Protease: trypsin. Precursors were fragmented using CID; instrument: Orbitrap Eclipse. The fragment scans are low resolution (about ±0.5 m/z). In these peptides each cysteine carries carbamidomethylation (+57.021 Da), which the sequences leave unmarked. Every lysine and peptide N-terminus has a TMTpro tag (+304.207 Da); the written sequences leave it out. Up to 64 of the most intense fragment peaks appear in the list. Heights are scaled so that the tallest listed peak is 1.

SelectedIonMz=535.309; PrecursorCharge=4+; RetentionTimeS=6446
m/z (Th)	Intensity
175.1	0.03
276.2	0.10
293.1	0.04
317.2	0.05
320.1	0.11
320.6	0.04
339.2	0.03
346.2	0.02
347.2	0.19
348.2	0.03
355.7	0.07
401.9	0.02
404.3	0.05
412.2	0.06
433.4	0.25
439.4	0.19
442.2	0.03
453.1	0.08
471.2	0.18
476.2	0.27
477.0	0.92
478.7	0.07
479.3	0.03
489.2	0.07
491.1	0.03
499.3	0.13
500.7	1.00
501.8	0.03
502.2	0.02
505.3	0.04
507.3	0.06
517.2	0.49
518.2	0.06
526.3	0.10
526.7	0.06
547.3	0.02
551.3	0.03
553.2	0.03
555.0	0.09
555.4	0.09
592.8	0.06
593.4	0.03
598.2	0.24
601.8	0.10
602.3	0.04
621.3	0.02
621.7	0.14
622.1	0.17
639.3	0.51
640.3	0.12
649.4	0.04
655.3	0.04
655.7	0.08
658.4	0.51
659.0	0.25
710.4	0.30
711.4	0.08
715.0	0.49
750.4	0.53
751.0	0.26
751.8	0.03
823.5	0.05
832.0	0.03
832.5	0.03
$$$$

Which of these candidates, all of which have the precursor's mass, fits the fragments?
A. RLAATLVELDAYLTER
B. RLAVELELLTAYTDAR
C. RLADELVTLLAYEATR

C fits best.

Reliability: 99%
Identified fragments: 175.1: y1; 276.2: y2; 320.1: y5^2+; 347.2: y3; 412.2: y7^2+; 433.4: a1; 476.2: y4; 601.8: b8^2+; 621.3: y5-18; 639.3: y5; 640.3: y5 iso1; 658.4: b9^2+; 710.4: y6; 711.4: y6 iso1; 715.0: b10^2+; 750.4: b11^2+; 823.5: y7; 832.0: b12^2+